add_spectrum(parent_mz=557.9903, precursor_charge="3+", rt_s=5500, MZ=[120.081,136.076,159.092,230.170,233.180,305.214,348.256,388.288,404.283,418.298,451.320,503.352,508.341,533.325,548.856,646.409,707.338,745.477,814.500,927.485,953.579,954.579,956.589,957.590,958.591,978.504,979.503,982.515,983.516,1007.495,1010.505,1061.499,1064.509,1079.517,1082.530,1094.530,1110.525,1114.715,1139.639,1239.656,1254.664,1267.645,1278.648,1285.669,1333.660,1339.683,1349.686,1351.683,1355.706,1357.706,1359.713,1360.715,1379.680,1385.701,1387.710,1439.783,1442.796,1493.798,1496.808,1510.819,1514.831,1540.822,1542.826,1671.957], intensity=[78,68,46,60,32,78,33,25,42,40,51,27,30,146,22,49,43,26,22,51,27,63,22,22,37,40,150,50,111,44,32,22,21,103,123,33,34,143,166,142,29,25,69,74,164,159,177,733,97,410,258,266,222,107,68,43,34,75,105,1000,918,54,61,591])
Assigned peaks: nothing assigned
Match: unknown
Measured neutral mass: 1670.949 Da

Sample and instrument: Derived from Rattus norvegicus. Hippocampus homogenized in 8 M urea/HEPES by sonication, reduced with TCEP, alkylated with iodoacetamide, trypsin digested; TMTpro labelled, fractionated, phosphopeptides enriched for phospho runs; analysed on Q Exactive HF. Sample details: material: hippocampus; time: aged (70 weeks old at start); tmt mix: ethanol gavage and water gavage rats; fraction: 20. The protease used was trypsin. Spectra from Q Exactive HF.